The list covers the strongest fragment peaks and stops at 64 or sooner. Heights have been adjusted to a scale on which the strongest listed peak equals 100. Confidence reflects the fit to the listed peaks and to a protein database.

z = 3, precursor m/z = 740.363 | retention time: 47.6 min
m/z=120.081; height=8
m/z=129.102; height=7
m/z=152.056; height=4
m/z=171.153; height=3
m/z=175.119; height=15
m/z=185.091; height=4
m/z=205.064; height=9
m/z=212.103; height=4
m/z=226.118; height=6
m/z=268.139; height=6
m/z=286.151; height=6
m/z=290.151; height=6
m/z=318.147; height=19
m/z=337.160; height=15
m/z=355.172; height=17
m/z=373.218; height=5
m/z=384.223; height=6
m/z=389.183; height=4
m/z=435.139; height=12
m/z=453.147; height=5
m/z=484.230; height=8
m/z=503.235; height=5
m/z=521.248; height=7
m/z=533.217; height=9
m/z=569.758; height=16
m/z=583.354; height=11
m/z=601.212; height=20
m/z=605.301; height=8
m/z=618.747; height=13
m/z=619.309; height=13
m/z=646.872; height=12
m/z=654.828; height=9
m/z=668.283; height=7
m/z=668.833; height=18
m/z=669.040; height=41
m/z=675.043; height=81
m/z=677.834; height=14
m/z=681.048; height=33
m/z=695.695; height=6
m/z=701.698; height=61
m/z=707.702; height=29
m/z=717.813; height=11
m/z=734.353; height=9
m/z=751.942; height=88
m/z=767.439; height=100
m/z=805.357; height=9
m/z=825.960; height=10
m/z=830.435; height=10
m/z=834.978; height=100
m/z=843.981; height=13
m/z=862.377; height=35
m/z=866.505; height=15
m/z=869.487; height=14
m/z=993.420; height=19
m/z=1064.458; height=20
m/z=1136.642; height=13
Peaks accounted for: 175.119 (y1); 373.218 (y3); 583.354 (y5); 767.439 (y7); 384.223 (y7(2+)); 866.505 (y8); 1136.642 (y11); 646.872 (y12(2+)); 751.942 (y14(2+)); 286.151 (b2); 453.147 (b3); 834.978 (y16-H3PO4(2+)); 268.139 (b2-H2O); 355.172 (b3-H3PO4); 435.139 (b3-H2O); 533.217 (b8-H2O(2+)); 618.747 (b10-H2O(2+)); 668.283 (b11-H2O(2+)); 677.834 (b12-H3PO4(2+)); 717.813 (b12-H2O(2+)); 707.702 (precursor-H3PO4(3+)); 734.353 (precursor-H2O(3+)); 185.091 (internal PS)
What it could be:
1) ERS(ph)PS(ph)PLRGNVVPSPLPTR, 0.99
Monoisotopic mass: 2218.0661 Da; Share of listed intensity explained: 48%; Cleavages seen: 10 of 18; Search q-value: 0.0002; Taxon: Homo sapiens; Precursor neutral mass: 2218.067 Da

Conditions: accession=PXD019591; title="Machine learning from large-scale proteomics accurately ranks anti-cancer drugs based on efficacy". Species of origin: Homo sapiens. Experimental condition: material: cancer cell line. Digestion was done with trypsin. The experiment used Q Exactive Plus as its mass spectrometer.